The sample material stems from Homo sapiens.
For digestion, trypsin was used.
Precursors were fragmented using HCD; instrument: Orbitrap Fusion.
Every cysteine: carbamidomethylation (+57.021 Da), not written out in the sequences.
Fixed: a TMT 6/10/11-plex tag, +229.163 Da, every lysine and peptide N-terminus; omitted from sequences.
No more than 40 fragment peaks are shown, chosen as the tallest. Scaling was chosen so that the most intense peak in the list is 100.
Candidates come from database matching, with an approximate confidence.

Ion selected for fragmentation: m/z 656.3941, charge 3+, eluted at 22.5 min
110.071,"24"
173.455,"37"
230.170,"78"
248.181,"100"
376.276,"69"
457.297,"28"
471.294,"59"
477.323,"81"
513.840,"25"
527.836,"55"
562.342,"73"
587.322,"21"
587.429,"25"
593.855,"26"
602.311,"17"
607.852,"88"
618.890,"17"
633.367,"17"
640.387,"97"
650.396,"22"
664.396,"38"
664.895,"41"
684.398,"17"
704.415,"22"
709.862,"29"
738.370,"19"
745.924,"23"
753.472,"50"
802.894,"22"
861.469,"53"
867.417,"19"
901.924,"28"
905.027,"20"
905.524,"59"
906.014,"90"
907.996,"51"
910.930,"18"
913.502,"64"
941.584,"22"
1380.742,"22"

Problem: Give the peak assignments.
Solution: y1 +K at 376.28, y2 +T at 477.32, y3 +Y at 640.39, y4 +L at 753.47, y5 +C at 913.50, y10 at 1380.74, b1 +K at 587.43, b5 at 941.58, b5++ at 471.29, b6++ +I at 527.84, b7++ +C at 607.85, b8++ +L at 664.40, b9++ +Y at 745.92, cleaved tag at 230.17, b8++ iso1 at 664.90

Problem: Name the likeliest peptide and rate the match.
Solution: KPEGAICLYTK (99%)

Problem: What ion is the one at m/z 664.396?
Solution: Peak at m/z 664.396, assigned b8++: the first 8 residues (KPEGAICL), charge 2+.

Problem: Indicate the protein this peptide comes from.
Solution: Phospholipid-transporting ATPase IK (ATP8B3, O60423), residues 650 to 660.